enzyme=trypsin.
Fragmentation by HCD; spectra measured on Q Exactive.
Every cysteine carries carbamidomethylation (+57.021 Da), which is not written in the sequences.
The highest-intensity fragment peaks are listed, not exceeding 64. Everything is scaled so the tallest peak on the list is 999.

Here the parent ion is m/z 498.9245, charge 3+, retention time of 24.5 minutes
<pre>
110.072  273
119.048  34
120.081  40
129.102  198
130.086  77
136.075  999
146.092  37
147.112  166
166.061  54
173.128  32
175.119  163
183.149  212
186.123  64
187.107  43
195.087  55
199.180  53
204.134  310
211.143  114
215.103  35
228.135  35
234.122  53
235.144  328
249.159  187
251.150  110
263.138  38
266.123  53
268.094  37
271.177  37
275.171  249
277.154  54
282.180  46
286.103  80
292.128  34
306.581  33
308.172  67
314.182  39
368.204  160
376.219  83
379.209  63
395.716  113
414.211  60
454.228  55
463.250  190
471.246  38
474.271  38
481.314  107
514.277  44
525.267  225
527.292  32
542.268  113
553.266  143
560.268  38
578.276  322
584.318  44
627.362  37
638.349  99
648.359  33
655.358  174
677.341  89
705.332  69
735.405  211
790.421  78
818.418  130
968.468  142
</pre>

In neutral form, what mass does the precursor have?
Multiplying (m/z − 1.00728) by 3 gives a neutral mass of 1493.752 Da.

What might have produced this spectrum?
LYIHGAYVDSTAGK, confident, 99%

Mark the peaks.
110.072  immonium H
129.102  y1-H2O
130.086  y1-NH3
136.075  immonium Y
147.112  y1
186.123  y2-H2O
187.107  y2-NH3
195.087  internal HG
204.134  y2
215.103  internal VD
235.144  internal YV-CO
249.159  a2
251.150  internal IH
263.138  internal YV
266.123  internal HGA
275.171  y3
277.154  b2
292.128  internal GAY
308.172  internal IHG
376.219  y4
379.209  internal IHGA
414.211  internal YIH
463.250  y5
527.292  b4
553.266  y11++
578.276  y6
584.318  b5
627.362  a6
655.358  b6
677.341  y7
790.421  a7
818.418  b7
968.468  y10

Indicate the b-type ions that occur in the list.
b2, b4, b5, b6 and b7.

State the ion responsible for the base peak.
Assignment for m/z 136.075: immonium Y, i.e. the immonium ion of tyrosine.

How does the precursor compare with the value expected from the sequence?
A theoretical m/z of 498.9244 puts the error at +0.2 ppm.